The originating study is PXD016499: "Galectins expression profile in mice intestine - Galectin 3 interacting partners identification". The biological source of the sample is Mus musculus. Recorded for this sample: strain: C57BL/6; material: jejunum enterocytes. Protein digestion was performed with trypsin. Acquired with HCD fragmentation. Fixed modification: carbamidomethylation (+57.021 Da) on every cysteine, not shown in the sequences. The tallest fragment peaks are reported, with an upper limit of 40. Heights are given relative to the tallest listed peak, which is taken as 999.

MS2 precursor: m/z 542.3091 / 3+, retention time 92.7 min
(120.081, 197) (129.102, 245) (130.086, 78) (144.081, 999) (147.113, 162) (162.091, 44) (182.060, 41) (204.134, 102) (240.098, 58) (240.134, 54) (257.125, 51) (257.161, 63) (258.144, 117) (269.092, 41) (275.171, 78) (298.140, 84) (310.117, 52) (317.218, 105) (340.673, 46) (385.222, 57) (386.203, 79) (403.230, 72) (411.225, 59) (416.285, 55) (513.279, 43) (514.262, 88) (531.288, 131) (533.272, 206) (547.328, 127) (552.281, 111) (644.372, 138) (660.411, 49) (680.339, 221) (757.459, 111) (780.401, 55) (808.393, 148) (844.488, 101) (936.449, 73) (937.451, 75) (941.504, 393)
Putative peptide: VKLTDFNFLMVLGK - strong, 90%
Calculated mass: 1623.9058 Da | Bond coverage: 6 of 13 | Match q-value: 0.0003 | Protein: Protein kinase C alpha type (Prkca, P20444) | Residues: 334-347 | Taxon: Mus musculus | Residues whose order the peaks leave open: V1-F8
Peak assignments:
120.081	Imm-F
129.102	y1-H2O
130.086	y1-NH3
147.113	y1
204.134	y2
317.218	y3
416.285	y4
531.288	b9-NH3++
547.328	y5
660.411	y6